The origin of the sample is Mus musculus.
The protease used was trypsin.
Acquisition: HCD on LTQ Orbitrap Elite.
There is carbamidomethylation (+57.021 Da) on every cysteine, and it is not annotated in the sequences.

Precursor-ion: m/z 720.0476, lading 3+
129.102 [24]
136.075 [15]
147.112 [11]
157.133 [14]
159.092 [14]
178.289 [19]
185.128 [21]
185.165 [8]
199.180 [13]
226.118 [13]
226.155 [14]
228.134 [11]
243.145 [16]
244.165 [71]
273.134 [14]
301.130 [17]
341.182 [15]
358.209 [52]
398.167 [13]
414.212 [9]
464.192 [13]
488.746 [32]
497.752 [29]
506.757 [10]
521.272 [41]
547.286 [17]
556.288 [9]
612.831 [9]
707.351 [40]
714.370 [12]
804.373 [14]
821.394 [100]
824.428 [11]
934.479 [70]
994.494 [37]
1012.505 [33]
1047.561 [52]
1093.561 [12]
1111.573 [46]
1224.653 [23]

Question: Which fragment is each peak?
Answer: y1 +K (147.112), y2 +P (244.165), y3 +N (358.209), y4 +Y (521.272), y5 +W (707.351), y6 +N (821.394), y7 +L (934.479), y8 +L (1047.561), b2 +IA (185.128), b8 (824.428), b10 +TS (1012.505), b10^2 (506.757), b11 +V (1111.573), b11^2 (556.288), b12 +L (1224.653), b12^2 (612.831), y1-H2O (129.102), y2-H2O (226.155), y3-NH3 (341.182), y6-NH3 (804.373), b10-H2O (994.494), b10-H2O^2 (497.752), b11-H2O (1093.561), b11-H2O^2 (547.286), a2 (157.133), prec-NH3^3 (714.370), int(LN) (228.134), int(NK) (243.145), int(NW-CO) (273.134), int(NW) (301.130), int(PNAD) (398.167), int(LNW) (414.212), int(NWY) (464.192), imm Y (136.075), imm W (159.092)

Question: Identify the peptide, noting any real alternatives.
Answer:
* IANKPNADTSVLLNWYNPK	99%

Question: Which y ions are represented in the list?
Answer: y1, y2, y3, y4, y5, y6, y7 and y8.

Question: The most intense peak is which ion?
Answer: That peak, m/z 821.394, is y6: the last 6 residues (NWYNPK), charge 1+.

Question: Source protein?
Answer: Tudor domain-containing protein 6 (Tdrd6, F2Z429), residues 1502 to 1520.

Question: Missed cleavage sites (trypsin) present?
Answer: The peptide contains none.